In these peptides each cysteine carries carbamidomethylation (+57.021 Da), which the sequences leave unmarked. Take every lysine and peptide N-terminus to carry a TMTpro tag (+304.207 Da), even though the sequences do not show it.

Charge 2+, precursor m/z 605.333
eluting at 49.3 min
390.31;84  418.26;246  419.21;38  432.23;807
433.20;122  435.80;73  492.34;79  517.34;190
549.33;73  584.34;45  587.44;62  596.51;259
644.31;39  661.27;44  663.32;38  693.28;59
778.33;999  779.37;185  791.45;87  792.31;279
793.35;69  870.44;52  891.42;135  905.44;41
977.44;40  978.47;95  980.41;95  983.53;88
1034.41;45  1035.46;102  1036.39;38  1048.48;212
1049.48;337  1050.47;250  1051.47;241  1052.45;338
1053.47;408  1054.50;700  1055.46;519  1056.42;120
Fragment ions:
  432.23 y4
  661.27 y6
  792.31 y7
  418.26 b1
  549.33 b2
  663.32 b3
  778.33 b4
  891.42 b5
  978.47 b6
  1035.46 b7
  644.31 y6-NH3
  390.31 a1
  596.51 precursor-H2O^2+
  419.21 b1 iso1
  433.20 y4 iso1
  779.37 b4 iso1
  793.35 y7 iso1
  1036.39 b7 iso1
Putative IDs:
1. IMNDLSGR [99%]
Modified residues: only the fixed ones | Molecular formula: C44[13C]7H89N13[15N]2O16S | Calculated mass: 1208.6508 Da | Cleavages seen: 7 of 7 | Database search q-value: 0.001 | From protein: Receptor expression-enhancing protein 6 (REEP6, Q96HR9) | Organism: Homo sapiens | Neutral mass: 1208.651 Da | Order not fixed by the main ion series: none

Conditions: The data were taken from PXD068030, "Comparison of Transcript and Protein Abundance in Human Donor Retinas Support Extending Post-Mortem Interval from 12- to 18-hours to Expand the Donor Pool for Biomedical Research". The biological material was derived from Homo sapiens. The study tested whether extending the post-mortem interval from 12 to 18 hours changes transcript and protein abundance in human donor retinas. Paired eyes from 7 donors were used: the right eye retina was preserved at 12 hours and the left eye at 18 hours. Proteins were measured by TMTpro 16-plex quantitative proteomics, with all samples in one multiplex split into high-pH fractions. The sample was digested using trypsin. Instrument = Orbitrap Eclipse; fragmentation = CID. Fragments were measured at unit resolution, so match them within 0.5 m/z.